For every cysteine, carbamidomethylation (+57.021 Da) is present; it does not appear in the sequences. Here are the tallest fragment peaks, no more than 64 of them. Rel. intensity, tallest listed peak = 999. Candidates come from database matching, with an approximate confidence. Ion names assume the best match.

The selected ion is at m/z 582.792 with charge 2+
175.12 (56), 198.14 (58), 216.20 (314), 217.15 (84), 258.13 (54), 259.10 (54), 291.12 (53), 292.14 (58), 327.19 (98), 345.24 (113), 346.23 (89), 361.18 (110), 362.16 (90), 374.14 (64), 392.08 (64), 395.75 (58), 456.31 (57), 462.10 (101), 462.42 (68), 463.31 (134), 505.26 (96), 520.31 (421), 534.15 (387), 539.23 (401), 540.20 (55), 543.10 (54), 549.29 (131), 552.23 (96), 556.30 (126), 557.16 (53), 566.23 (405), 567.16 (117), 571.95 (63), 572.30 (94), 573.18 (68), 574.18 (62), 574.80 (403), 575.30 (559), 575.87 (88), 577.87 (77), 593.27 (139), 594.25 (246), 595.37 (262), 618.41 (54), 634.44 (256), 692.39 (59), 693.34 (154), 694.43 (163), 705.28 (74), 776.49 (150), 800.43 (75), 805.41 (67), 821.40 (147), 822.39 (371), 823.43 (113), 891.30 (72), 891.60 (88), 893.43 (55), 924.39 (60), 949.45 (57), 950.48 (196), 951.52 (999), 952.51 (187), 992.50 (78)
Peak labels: y1 = 175.12, y2 = 361.18, y3 = 462.10, y4 = 593.27, y5 = 692.39, y7 = 949.45, y8^2+ = 539.23, b2 = 216.20, b3 = 345.24, b5 = 572.30, b2-H2O = 198.14, b3-H2O = 327.19, b4-NH3 = 456.31, a7 = 776.49
Putative peptide: SKEQVMTWR
Confidence in the match: firm, 99%
PTMs: none; Formula: C50H81N15O15S; Monoisotopic mass: 1163.5757 Da; Bond coverage: 8 of 8; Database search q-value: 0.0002; Precursor neutral mass: 1163.569 Da; Residues the ladder does not order: none

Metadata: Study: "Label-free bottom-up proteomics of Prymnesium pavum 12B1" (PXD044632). Source organism: Prymnesium parvum. Sample conditions: strain: 12B1; material: lyophilized cell pellet; extract: tryptic peptides (urea/SDS lysate). The peptides result from digestion with trypsin. The instrument was Orbitrap Fusion, and the fragmentation method was CID. Fragments were measured at unit resolution, so match them within 0.5 m/z.